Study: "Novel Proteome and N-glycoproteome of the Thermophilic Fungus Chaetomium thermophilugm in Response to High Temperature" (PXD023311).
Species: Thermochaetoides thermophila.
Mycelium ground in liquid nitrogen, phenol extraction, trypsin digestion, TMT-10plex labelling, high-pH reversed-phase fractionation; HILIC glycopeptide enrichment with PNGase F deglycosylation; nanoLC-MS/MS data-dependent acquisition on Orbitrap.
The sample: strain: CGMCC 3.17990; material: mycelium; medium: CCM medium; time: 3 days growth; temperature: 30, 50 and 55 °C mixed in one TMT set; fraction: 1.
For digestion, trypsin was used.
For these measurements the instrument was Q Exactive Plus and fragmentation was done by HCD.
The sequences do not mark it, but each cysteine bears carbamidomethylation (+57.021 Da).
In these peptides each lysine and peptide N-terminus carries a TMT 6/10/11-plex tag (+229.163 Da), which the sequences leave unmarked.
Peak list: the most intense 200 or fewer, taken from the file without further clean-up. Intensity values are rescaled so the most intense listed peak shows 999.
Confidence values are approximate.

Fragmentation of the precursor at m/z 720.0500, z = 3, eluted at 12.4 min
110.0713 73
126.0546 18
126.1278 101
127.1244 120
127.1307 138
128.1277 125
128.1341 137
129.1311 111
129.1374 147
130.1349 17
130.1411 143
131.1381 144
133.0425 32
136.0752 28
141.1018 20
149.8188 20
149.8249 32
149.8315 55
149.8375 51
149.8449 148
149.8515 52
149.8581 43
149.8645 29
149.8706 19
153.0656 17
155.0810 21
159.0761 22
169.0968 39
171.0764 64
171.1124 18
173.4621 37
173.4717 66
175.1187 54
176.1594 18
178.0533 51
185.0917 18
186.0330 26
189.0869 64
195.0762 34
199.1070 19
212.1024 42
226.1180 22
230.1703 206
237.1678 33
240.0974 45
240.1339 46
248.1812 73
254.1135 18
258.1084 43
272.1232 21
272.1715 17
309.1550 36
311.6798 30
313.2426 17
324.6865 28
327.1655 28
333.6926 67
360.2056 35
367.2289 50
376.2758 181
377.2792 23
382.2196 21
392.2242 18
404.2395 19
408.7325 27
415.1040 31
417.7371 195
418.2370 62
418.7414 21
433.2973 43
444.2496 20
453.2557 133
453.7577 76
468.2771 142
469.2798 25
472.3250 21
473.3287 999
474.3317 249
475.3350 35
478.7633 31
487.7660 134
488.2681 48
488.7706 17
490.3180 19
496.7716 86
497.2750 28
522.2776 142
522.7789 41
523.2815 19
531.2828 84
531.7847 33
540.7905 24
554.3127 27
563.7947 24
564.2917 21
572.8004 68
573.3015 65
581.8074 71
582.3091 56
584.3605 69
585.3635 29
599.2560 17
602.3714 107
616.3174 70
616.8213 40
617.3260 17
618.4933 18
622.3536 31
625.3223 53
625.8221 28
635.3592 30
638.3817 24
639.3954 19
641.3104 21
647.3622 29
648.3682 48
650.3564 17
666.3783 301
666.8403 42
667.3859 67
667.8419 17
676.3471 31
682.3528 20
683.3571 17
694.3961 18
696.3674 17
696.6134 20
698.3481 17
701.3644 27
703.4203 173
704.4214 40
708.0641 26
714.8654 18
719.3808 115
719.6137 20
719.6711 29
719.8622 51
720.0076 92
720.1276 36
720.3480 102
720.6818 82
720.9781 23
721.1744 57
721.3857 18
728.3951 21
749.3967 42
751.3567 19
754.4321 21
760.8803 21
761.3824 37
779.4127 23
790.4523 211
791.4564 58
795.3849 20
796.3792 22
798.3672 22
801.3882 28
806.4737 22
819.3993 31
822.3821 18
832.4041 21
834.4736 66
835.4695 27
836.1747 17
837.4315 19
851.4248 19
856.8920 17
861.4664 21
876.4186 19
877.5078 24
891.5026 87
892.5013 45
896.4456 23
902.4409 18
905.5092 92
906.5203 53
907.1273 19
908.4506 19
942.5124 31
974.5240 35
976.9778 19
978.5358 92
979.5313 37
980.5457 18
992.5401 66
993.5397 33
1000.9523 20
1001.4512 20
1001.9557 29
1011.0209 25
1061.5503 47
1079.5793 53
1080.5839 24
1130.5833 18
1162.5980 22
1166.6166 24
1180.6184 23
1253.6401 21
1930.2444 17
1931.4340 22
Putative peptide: HTPTPAASSTSTSTEPK - 0.99
PTMs: only the fixed ones | Formula: C86[13C]8H154N22[15N]2O33 | Theoretical neutral mass: 2157.1319 Da | Precursor mass error: -1.7 ppm | Explained intensity: 64% | Backbone bonds with an ion: 15 of 16 | Protein: MoaB/Mog domain-containing protein (CTHT_0034580, G0S6E0) | Neutral mass: 2157.128 Da | Order not fixed by the main ion series: P3-T4
Ions assigned:
mz,ion
473.3287,y2
666.3783,b4
474.3317,y2 13C
790.4523,y5
230.1703,tag ion
417.7371,b6^2+
376.2758,y1
703.4203,y4
129.1374,reporter ion
131.1381,reporter ion
130.1411,reporter ion
468.2771,b2
127.1307,reporter ion
128.1341,reporter ion
487.7660,b8-H2O^2+
453.2557,b7^2+
128.1277,reporter ion
127.1244,reporter ion
129.1311,reporter ion
602.3714,y3
126.1278,reporter ion
978.5358,y7
905.5092,b7
891.5026,y6
496.7716,b8^2+
531.2828,b9-H2O^2+
453.7577,b7^2+ 13C
110.0713,H immonium
581.8074,b10-H2O^2+
584.3605,y3-H2O
667.3859,b4 13C
333.6926,b4^2+
992.5401,b8
834.4736,b6
189.0869,int ST
171.0764,int ST-H2O
418.2370,b6^2+ 13C
791.4564,y5 13C
582.3091,b10-H2O^2+ 13C
625.3223,b11-H2O^2+
906.5203,b7 13C
1079.5793,b9
367.2289,b1
648.3682,b4-H2O
488.2681,b8-H2O^2+ 13C
1061.5503,b9-H2O
240.1339,int PAA
892.5013,y6 13C
704.4214,y4 13C
169.0968,int PA
979.5313,y7 13C
974.5240,b8-H2O
475.3350,y2 13C2
237.1678,y2^2+
993.5397,b8 13C
531.7847,b9-H2O^2+ 13C
585.3635,y3-H2O 13C
324.6865,b4-H2O^2+
625.8221,b11-H2O^2+ 13C
327.1655,int PAAS
497.2750,b8^2+ 13C
835.4695,b6 13C
408.7325,b6-H2O^2+
469.2798,b2 13C
638.3817,a4
877.5078,a7
1166.6166,y9
1080.5839,b9 13C
377.2792,y1 13C
1180.6184,b10
806.4737,a6
159.0761,int AS
1162.5980,b10-H2O
382.2196,b5^2+
418.7414,b6^2+ 13C2
1253.6401,y10
564.2917,y15^3+
444.2496,b7-H2O^2+
141.1018,int PA-CO
199.1070,int TP
837.4315,y15-NH3^2+
171.1124,int TP-CO
488.7706,b8-H2O^2+ 13C2
130.1349,reporter ion